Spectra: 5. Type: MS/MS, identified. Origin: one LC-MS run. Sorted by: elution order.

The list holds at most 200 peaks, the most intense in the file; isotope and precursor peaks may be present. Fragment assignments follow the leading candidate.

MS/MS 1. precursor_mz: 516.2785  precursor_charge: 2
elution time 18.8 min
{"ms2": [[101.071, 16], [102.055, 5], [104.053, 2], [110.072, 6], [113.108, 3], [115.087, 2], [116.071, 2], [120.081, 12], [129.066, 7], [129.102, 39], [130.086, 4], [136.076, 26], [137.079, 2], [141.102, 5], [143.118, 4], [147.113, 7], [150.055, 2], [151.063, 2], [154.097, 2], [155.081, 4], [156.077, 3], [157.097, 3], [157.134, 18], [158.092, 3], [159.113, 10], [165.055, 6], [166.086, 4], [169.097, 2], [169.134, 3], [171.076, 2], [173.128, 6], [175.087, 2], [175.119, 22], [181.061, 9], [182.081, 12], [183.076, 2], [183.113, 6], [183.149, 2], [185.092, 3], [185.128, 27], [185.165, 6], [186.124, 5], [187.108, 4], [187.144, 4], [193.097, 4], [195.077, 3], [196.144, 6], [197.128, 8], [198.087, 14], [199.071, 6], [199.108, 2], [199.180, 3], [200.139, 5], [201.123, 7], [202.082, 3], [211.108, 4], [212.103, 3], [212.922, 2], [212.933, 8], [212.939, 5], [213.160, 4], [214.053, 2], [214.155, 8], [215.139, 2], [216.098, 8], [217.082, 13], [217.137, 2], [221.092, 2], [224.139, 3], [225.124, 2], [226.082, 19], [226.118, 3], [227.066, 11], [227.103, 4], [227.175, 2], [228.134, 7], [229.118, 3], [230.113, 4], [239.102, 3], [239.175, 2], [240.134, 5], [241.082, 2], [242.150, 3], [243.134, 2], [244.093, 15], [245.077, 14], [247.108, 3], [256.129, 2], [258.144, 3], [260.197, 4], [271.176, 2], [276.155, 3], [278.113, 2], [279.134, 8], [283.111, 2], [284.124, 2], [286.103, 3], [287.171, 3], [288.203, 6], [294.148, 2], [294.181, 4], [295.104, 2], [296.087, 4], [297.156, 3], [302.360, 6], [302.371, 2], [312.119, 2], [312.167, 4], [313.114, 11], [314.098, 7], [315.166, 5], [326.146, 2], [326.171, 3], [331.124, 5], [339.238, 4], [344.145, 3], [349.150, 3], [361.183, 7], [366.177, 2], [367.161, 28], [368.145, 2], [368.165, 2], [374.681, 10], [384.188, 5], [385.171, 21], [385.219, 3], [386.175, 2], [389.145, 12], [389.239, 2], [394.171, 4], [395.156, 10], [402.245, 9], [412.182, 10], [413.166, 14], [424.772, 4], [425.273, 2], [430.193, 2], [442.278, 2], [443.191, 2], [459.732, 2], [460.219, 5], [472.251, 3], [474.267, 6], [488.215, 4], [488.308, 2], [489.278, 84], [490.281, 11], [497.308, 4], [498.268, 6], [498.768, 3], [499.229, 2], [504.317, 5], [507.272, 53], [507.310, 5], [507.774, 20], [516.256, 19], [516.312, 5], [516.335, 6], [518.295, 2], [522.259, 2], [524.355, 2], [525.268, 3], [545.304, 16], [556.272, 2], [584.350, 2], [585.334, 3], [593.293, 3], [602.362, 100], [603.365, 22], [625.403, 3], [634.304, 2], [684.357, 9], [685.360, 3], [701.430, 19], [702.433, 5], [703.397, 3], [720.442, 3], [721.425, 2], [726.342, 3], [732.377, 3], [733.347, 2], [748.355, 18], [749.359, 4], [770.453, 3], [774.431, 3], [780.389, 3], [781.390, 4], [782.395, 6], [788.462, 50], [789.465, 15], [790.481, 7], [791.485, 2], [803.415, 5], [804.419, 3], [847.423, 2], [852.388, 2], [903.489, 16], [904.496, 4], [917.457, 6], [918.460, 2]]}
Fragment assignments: 175.119: y1+ +R, 288.203: y2+ +I, 402.245: y3+ +N, 489.278: y4+ +S, 602.362: y5+ +I, 701.430: y6+ +V, 788.462: y7+ +S, 903.489: y8+ +D, 244.093: b2+ +QD, 331.124: b3+ +S, 430.193: b4+ +V, 158.092: y1-NH3+, 271.176: y2-NH3+, 385.219: y3-NH3+, 472.251: y4-NH3+, 584.350: y5-H2O+, 585.334: y5-NH3+, 770.453: y7-H2O+, 226.082: b2-H2O+, 227.066: b2-NH3+, 313.114: b3-H2O+, 314.098: b3-NH3+, 412.182: b4-H2O+, 413.166: b4-NH3+, 525.268: b5-H2O+, 726.342: b7-H2O+, 101.071: a1+, 216.098: a2+, 507.272: precursor-H2O++, 159.113: internal SV-CO, 169.097: internal SV-H2O, 173.128: internal IS-CO, 183.113: internal IS-H2O, 185.165: internal VI-CO, 187.108: internal SV, 200.139: internal NI-CO, 201.123: internal IS, 202.082: internal SN, 213.160: internal VI, 228.134: internal NI, 297.156: internal ISN-H2O, 315.166: internal ISN, 490.281: y4+ isotope, 507.774: precursor-H2O++ isotope, 603.365: y5+ isotope, 702.433: y6+ isotope, 789.465: y7+ isotope, 904.496: y8+ isotope
Sequences that fit:
- QDSVISNIR: 99%

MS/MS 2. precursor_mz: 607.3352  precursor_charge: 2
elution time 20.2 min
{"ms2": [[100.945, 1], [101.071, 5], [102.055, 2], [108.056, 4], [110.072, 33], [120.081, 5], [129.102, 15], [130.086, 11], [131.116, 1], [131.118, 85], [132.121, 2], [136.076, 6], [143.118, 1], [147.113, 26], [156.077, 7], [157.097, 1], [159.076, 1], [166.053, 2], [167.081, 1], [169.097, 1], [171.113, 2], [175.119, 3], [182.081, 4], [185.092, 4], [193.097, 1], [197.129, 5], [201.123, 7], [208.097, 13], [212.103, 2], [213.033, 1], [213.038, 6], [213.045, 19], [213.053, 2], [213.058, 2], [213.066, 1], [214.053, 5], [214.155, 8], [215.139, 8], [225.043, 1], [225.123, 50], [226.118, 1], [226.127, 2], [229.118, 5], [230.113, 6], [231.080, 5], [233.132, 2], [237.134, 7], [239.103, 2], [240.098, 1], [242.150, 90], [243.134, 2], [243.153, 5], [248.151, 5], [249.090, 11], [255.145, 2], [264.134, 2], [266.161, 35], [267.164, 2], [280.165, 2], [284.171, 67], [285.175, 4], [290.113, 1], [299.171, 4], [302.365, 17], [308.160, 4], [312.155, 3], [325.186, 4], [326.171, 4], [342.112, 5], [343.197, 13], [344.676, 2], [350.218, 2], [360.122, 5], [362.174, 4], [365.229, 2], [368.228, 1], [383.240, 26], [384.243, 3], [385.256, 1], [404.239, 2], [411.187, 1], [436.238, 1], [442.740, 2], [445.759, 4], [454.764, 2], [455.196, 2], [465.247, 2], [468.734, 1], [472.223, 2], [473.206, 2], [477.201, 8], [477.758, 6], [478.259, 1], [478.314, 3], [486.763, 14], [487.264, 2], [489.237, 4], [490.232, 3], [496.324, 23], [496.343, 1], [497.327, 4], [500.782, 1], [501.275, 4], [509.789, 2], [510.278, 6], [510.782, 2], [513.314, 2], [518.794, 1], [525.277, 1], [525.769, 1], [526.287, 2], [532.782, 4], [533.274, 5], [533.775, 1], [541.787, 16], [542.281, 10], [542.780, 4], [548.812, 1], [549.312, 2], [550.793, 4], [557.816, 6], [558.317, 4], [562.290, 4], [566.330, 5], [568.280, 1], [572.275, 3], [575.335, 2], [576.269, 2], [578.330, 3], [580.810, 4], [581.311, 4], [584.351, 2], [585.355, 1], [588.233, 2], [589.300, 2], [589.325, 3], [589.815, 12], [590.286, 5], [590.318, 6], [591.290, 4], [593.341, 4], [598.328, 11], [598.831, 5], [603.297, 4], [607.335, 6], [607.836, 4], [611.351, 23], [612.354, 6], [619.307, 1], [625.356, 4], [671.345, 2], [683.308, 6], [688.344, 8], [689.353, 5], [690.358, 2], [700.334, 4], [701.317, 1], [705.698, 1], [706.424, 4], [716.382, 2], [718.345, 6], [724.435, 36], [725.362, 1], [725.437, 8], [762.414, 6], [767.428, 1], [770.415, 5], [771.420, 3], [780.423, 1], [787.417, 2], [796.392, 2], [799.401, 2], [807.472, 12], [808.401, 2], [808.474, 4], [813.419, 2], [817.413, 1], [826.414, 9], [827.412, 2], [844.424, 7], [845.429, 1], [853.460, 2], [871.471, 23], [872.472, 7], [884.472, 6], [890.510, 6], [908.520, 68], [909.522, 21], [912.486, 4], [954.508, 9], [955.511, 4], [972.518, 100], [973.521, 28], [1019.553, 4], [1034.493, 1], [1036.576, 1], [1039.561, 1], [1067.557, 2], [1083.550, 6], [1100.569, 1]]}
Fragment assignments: 147.113: y1+ +K, 284.171: y2+ +H, 383.240: y3+ +V, 496.324: y4+ +I, 611.351: y5+ +D, 724.435: y6+ +L, 871.471: y7+ +M[Oxidation], 436.238: y7++, 972.518: y8+ +T, 486.763: y8++, 1100.569: y9+ +Q, 550.793: y9++, 242.150: b2+ +LQ, 343.197: b3+ +T, 490.232: b4+ +M[Oxidation], 718.345: b6+ +LD, 1067.557: b9+ +IVH, 129.102: y1-H2O+, 130.086: y1-NH3+, 266.161: y2-H2O+, 365.229: y3-H2O+, 478.314: y4-H2O+, 593.341: y5-H2O+, 706.424: y6-H2O+, 807.472: y7-CH4SO+, 853.460: y7-H2O+, 404.239: y7-CH4SO++, 908.520: y8-CH4SO+, 954.508: y8-H2O+, 454.764: y8-CH4SO++, 477.758: y8-H2O++, 1036.576: y9-CH4SO+, 1083.550: y9-NH3+, 518.794: y9-CH4SO++, 541.787: y9-H2O++, 542.281: y9-NH3++, 225.123: b2-NH3+, 325.186: b3-H2O+, 326.171: b3-NH3+, 472.223: b4-H2O+, 473.206: b4-NH3+, 700.334: b6-H2O+, 701.317: b6-NH3+, 767.428: b7-CH4SO+, 813.419: b7-H2O+, 912.486: b8-H2O+, 525.277: b9-H2O++, 525.769: b9-NH3++, 214.155: a2+, 1039.561: a9+, 575.335: precursor-CH4SO++, 598.328: precursor-H2O++, 607.335: precursor++, 201.123: internal LD-CO, 212.103: internal QT-H2O, 229.118: internal LD, 230.113: internal QT, 231.080: internal TM[Oxidation]-H2O, 237.134: internal VH, 249.090: internal TM[Oxidation], 350.218: internal IVH, 362.174: internal TM[Oxidation]L, 465.247: internal DIVH, 477.201: internal TM[Oxidation]LD, 489.237: internal M[Oxidation]LDI, 101.071: Imm-Q, 110.072: Imm-H, 226.127: b2-NH3+ isotope, 243.153: b2+ isotope, 267.164: y2-H2O+ isotope, 285.175: y2+ isotope, 384.243: y3+ isotope, 478.259: y8-H2O++ isotope, 487.264: y8++ isotope, 497.327: y4+ isotope, 542.780: y9-NH3++ isotope, 598.831: precursor-H2O++ isotope, 607.836: precursor++ isotope, 612.354: y5+ isotope, 725.437: y6+ isotope, 808.474: y7-CH4SO+ isotope, 872.472: y7+ isotope, 909.522: y8-CH4SO+ isotope, 955.511: y8-H2O+ isotope, 973.521: y8+ isotope
Sequences that fit:
- LQTM[Oxidation]LDIVHK: 99%

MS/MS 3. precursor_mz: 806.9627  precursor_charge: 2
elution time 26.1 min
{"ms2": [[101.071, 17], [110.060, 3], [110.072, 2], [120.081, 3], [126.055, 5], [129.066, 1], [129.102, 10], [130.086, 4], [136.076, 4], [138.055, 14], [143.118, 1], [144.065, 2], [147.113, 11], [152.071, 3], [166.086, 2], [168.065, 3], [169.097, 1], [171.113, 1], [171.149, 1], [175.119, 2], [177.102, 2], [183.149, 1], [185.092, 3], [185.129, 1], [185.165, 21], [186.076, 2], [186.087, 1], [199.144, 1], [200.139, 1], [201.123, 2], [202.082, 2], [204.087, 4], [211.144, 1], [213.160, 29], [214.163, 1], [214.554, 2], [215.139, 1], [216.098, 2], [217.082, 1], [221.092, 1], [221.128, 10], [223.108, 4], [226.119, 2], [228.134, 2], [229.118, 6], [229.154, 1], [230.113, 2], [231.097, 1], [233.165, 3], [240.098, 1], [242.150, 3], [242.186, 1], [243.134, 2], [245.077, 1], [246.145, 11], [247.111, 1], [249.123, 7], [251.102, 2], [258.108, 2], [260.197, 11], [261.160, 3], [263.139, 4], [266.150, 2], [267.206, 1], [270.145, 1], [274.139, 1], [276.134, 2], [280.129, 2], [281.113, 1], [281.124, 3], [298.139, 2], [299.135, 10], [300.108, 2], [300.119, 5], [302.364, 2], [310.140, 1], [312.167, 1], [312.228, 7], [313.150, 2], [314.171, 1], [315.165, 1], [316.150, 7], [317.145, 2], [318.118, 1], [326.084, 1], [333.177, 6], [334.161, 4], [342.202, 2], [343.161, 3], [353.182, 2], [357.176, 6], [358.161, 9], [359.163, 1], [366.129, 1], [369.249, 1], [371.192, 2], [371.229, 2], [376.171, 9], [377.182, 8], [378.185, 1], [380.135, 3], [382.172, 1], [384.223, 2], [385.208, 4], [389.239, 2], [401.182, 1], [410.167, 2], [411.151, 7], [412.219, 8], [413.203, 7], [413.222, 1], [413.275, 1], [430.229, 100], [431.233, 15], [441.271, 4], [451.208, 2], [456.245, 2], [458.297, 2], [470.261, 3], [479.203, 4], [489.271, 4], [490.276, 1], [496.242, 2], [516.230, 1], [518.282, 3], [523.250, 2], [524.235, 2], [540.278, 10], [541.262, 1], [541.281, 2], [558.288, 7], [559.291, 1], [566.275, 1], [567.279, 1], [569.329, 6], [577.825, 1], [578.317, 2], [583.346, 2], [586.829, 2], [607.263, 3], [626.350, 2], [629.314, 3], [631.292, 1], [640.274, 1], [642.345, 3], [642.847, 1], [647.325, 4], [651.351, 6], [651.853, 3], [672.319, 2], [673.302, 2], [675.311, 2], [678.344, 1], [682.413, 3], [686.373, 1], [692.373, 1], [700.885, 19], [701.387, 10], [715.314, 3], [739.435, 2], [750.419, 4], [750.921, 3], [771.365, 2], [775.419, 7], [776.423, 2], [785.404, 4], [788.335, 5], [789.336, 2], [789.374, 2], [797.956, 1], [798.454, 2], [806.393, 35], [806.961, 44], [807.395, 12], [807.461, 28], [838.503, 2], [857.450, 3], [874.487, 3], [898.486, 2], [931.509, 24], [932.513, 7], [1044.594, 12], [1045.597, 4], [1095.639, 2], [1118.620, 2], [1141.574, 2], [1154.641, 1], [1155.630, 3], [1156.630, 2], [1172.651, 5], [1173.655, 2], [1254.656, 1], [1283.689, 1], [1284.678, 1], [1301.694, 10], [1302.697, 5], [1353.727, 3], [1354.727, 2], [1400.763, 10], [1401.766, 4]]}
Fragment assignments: 147.113: y1+ +K, 260.197: y2+ +L, 389.239: y3+ +E, 518.282: y4+ +E, 647.325: y5+ +E, 775.419: y6+ +K, 874.487: y7+ +V, 931.509: y8+ +G, 1044.594: y9+ +L, 1172.651: y10+ +Q, 586.829: y10++, 1301.694: y11+ +E, 651.351: y11++, 1400.763: y12+ +V, 700.885: y12++, 750.419: y13++ +V, 213.160: b2+ +IV, 312.228: b3+ +V, 441.271: b4+ +E, 569.329: b5+ +Q, 682.413: b6+ +L, 739.435: b7+ +G, 838.503: b8+ +V, 1095.639: b10+ +KE, 1353.727: b12+ +EE, 129.102: y1-H2O+, 130.086: y1-NH3+, 242.186: y2-H2O+, 371.229: y3-H2O+, 629.314: y5-H2O+, 1154.641: y10-H2O+, 1155.630: y10-NH3+, 577.825: y10-H2O++, 578.317: y10-NH3++, 1283.689: y11-H2O+, 642.345: y11-H2O++, 692.373: y12-NH3++, 185.165: a2+, 413.275: a4+, 797.956: precursor-H2O++, 798.454: precursor-NH3++, 806.961: precursor++, 353.182: internal EQL-H2O, 357.176: internal VEQ, 371.192: internal EQL, 456.245: internal VVEQ, 470.261: internal VEQL, 516.230: internal KEEE, 101.071: Imm-Q, 214.163: b2+ isotope, 642.847: y11-H2O++ isotope, 651.853: y11++ isotope, 701.387: y12++ isotope, 750.921: y13++ isotope, 776.423: y6+ isotope, 807.461: precursor++ isotope, 932.513: y8+ isotope, 1045.597: y9+ isotope, 1156.630: y10-NH3+ isotope, 1173.655: y10+ isotope, 1302.697: y11+ isotope, 1354.727: b12+ isotope, 1401.766: y12+ isotope
Sequences that fit:
- IVVEQLGVKEEELK: 99%

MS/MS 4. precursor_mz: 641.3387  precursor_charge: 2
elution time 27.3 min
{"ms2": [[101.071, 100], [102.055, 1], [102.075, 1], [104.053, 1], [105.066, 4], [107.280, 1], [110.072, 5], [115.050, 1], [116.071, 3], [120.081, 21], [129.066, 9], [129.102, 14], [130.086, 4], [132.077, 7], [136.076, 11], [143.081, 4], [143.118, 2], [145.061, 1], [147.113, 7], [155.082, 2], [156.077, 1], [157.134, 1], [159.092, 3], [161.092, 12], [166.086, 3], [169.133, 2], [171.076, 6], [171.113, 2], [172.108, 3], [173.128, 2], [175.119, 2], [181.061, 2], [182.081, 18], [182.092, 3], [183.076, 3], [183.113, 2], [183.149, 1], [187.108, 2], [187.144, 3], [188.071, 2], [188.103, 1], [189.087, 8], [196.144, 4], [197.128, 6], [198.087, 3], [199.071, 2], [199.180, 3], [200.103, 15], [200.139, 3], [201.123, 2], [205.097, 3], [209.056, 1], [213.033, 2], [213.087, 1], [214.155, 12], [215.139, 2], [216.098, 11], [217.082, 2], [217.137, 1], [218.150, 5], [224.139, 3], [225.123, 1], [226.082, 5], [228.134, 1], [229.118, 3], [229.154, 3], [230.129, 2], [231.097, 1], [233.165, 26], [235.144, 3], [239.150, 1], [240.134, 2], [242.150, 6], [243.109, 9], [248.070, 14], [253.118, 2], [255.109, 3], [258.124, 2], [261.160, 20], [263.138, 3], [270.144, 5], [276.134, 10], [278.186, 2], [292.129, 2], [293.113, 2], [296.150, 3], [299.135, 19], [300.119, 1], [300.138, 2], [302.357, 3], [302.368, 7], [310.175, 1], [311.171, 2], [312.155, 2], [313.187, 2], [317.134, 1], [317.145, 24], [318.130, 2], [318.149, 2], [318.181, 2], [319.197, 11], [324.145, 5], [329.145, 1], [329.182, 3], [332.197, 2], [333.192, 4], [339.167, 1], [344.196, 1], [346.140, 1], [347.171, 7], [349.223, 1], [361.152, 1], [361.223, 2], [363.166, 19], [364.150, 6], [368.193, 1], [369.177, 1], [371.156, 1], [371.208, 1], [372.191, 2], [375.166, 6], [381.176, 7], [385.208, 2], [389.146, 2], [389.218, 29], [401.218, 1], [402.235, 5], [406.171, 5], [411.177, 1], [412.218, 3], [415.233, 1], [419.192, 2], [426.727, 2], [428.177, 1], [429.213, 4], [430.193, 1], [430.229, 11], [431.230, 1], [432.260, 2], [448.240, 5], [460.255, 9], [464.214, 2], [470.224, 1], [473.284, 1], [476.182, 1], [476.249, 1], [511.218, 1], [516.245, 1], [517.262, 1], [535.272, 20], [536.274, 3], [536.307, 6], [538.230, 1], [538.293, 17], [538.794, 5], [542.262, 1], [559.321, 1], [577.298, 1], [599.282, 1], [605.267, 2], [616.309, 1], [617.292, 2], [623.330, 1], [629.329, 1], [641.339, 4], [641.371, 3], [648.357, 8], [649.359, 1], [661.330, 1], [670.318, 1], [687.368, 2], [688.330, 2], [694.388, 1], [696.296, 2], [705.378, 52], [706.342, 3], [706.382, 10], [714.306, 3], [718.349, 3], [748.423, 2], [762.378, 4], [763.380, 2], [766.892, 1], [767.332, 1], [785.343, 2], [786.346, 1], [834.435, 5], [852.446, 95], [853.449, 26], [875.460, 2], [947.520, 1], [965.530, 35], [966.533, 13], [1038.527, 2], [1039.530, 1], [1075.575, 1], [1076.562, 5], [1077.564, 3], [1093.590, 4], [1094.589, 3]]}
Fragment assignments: 147.113: y1+ +K, 218.150: y2+ +A, 319.197: y3+ +T, 448.240: y4+ +E, 535.272: y5+ +S, 648.357: y6+ +L, 705.378: y7+ +G, 852.446: y8+ +F, 426.727: y8++, 965.530: y9+ +I, 1093.590: y10+ +Q, 189.087: b2+ +TS, 317.145: b3+ +Q, 430.229: b4+ +I, 577.298: b5+ +F, 834.435: b8+ +GLS, 129.102: y1-H2O+, 130.086: y1-NH3+, 200.139: y2-H2O+, 201.123: y2-NH3+, 517.262: y5-H2O+, 687.368: y7-H2O+, 947.520: y9-H2O+, 1075.575: y10-H2O+, 1076.562: y10-NH3+, 538.293: y10-H2O++, 171.076: b2-H2O+, 299.135: b3-H2O+, 300.119: b3-NH3+, 412.218: b4-H2O+, 616.309: b6-H2O+, 617.292: b6-NH3+, 161.092: a2+, 402.235: a4+, 641.339: precursor++, 143.118: internal GL-CO, 171.113: internal GL, 188.103: internal SQ-CO, 198.087: internal SQ-H2O, 199.071: internal SE-H2O, 205.097: internal FG, 213.087: internal ET-H2O, 214.155: internal QI-CO, 216.098: internal SQ, 217.082: internal SE, 231.097: internal ET, 233.165: internal IF-CO, 242.150: internal QI, 261.160: internal IF, 311.171: internal SQI-H2O, 318.130: internal SET, 318.181: internal IFG, 329.182: internal SQI, 389.218: internal QIF, 476.249: internal SQIF, 101.071: Imm-Q, 102.055: Imm-E, 120.081: Imm-F, 102.075: Imm-Q isotope, 300.138: b3-H2O+ isotope, 318.149: b3+ isotope, 431.230: b4+ isotope, 536.274: y5+ isotope, 538.794: y10-H2O++ isotope, 649.359: y6+ isotope, 706.382: y7+ isotope, 853.449: y8+ isotope, 966.533: y9+ isotope, 1077.564: y10-NH3+ isotope, 1094.589: y10+ isotope
Sequences that fit:
- TSQIFGLSETAK: 99%

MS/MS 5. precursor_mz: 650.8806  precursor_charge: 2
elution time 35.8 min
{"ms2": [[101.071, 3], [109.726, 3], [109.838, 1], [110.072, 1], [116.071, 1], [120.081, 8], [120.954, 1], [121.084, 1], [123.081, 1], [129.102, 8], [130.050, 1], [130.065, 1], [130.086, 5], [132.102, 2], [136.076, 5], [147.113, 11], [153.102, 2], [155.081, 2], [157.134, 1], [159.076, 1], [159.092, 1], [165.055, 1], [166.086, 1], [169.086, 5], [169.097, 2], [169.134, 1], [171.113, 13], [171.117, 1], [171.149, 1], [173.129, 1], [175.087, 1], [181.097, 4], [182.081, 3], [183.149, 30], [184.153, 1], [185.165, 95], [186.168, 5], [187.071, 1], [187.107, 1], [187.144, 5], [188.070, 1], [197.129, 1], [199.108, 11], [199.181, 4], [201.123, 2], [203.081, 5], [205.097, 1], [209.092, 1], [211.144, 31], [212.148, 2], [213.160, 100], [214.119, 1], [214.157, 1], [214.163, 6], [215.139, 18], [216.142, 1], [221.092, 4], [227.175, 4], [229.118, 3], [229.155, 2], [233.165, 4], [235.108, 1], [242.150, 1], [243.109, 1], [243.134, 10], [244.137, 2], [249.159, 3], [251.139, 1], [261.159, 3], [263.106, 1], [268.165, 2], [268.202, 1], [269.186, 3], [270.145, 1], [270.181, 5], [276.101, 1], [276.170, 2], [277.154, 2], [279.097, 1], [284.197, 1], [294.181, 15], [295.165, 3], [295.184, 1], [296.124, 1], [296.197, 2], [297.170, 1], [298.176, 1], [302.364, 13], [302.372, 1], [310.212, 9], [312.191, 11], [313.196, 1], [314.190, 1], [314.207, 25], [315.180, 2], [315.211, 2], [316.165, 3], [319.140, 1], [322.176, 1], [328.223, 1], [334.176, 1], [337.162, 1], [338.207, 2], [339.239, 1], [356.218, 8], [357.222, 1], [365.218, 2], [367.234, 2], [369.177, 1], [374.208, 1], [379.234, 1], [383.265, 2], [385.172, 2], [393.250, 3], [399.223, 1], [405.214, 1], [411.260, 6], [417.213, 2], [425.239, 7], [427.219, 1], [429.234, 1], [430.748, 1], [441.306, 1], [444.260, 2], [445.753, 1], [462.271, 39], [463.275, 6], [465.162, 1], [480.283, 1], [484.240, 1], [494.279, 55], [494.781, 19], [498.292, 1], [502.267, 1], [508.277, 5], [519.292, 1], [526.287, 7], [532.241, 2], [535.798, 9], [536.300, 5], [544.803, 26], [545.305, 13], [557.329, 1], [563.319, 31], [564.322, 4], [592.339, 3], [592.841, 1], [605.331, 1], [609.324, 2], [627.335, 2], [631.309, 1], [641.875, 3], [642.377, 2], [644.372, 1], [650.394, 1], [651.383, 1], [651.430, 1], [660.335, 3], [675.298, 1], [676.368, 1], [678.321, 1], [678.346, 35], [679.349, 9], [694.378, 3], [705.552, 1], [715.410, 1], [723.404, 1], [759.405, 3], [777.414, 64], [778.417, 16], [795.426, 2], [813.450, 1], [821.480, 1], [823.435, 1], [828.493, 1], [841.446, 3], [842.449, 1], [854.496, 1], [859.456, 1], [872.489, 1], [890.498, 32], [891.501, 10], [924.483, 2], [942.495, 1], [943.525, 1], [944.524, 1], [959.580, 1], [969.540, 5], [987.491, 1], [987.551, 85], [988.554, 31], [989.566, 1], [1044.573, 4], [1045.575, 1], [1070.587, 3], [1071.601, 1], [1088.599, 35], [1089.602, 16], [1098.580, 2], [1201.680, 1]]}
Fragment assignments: 147.113: y1+ +K, 294.181: y2+ +F, 365.218: y3+ +A, 462.271: y4+ +P, 563.319: y5+ +T, 678.346: y6+ +D, 777.414: y7+ +V, 890.498: y8+ +L, 445.753: y8++, 987.551: y9+ +P, 494.279: y9++, 1088.599: y10+ +T, 544.803: y10++, 1201.680: y11+ +I, 213.160: b2+ +VI, 314.207: b3+ +T, 411.260: b4+ +P, 129.102: y1-H2O+, 130.086: y1-NH3+, 276.170: y2-H2O+, 277.154: y2-NH3+, 444.260: y4-H2O+, 660.335: y6-H2O+, 759.405: y7-H2O+, 872.489: y8-H2O+, 969.540: y9-H2O+, 1070.587: y10-H2O+, 535.798: y10-H2O++, 592.339: y11-H2O++, 296.197: b3-H2O+, 393.250: b4-H2O+, 821.480: b8-H2O+, 185.165: a2+, 383.265: a4+, 641.875: precursor-H2O++, 169.097: internal PA, 171.113: internal TP-CO, 181.097: internal TP-H2O, 183.149: internal PL-CO, 187.144: internal IT-CO, 197.129: internal IT-H2O, 199.108: internal TP, 211.144: internal PL, 215.139: internal IT, 270.145: internal TPA, 310.212: internal PLV, 312.191: internal ITP, 316.165: internal PAF, 385.172: internal DTPA, 417.213: internal TPAF, 425.239: internal PLVD, 429.234: internal LVDT, 526.287: internal PLVDT, 120.081: Imm-F, 121.084: Imm-F isotope, 184.153: internal PL-CO isotope, 186.168: a2+ isotope, 212.148: internal PL isotope, 214.163: b2+ isotope, 216.142: internal IT isotope, 295.184: y2+ isotope, 313.196: internal ITP isotope, 315.211: b3+ isotope, 463.275: y4+ isotope, 494.781: y9++ isotope, 536.300: y10-H2O++ isotope, 545.305: y10++ isotope, 564.322: y5+ isotope, 592.841: y11-H2O++ isotope, 642.377: precursor-H2O++ isotope, 679.349: y6+ isotope, 778.417: y7+ isotope, 891.501: y8+ isotope, 988.554: y9+ isotope, 989.566: y9+ 2nd isotope, 1089.602: y10+ isotope
Sequences that fit:
- VITPLVDTPAFK: 99%

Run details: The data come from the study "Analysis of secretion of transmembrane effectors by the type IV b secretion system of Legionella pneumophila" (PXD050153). Origin (species): Legionella pneumophila. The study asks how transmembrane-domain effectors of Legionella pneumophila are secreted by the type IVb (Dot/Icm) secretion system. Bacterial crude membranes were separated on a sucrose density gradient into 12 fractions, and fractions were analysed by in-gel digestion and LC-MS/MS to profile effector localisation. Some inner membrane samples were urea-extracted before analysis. Proteolytic enzyme: trypsin. Measured on Q Exactive (HCD).